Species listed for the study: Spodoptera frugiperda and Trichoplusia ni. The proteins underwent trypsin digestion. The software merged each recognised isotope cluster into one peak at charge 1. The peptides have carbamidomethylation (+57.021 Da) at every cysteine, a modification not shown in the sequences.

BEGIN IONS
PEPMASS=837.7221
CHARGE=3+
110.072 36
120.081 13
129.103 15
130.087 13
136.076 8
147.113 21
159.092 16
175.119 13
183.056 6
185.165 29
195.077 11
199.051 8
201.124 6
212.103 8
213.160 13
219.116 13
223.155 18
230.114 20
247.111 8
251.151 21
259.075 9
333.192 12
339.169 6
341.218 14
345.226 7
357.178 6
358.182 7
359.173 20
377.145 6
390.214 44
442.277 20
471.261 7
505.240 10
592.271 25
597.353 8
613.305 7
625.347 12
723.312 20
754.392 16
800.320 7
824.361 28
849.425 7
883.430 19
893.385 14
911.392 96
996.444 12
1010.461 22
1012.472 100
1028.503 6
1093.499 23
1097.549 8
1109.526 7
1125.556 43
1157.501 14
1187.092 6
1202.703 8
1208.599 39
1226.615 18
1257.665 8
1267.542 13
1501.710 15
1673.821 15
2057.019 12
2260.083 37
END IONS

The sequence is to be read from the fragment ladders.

Precursor m/z 837.7221 at 3+ works out to 2510.144 Da neutral mass.

y series (read from the C-terminus; start 19.018, water plus a proton):
y1 147.113: +128.095 = K
y2 333.192: +186.079 = W
y3 390.214: +57.022 = G
y4 505.240: +115.026 = D
y5 592.271: +87.031 = S
y6 723.312: +131.041 = M
y7 824.361: +101.049 = T
y8 911.392: +87.031 = S
y9 1010.461: +99.069 = V
y10 1157.501: +147.040 = M(+15.99)
The whole peptide (MH+) lies 1353.65 above the last y ion, matching unidentified residues

b fragments, read from the N-terminus, starting with one proton (1.007):
b2 213.160: +212.153 = tentatively L/I + V, order unknown
b3 341.218: +128.058 = Q
b5 625.347: +284.129 = tentatively F + H, order unknown
b6 754.392: +129.045 = E
b7 883.430: +129.038 = E
b8 1012.472: +129.042 = E
b9 1125.556: +113.084 = L/I
b10 1226.615: +101.059 = T
b12 1501.710: +275.095 = tentatively M(+15.99) + Q, order unknown

Across the two ladders, b 1226.615 to the complement of y 1157.501: 128.04 = Q

Result: <212.153>Q<284.129>EEELTQM(ox)VSTMSDGWK, incomplete where a mass is shown. L is written for L/I.

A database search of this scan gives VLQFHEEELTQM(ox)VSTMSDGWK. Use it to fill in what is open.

The gap of 212.153 is VL, calculated 212.152.
The gap of 284.129 is FH, calculated 284.127.
The peptide's calculated mass is 2510.146 Da.

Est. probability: 0.99
Annotated peaks: {"b8": 1012.472, "y8": 911.392, "y3": 390.214, "b9": 1125.556, "b10-H2O": 1208.599, "imm(H)": 110.072, "a2": 185.165, "y7": 824.361, "y5": 592.271, "y10-CH4SO": 1093.499, "y9": 1010.461, "y1": 147.113, "y6": 723.312, "int. TQ": 230.114, "b7": 883.430, "b10": 1226.615, "imm(W)": 159.092, "b6": 754.392, "y1-H2O": 129.103, "b12": 1501.710, "y10": 1157.501, "y8-H2O": 893.385, "b3": 341.218, "int. M(ox)V-CO": 219.116, "y1-NH3": 130.087, "b2": 213.160, "imm(F)": 120.081, "y11-H2O": 1267.542, "y2": 333.192, "b5": 625.347, "y4": 505.240, "a5": 597.353, "int. TQ-H2O": 212.103, "int. M(ox)V": 247.111, "b4-NH3": 471.261}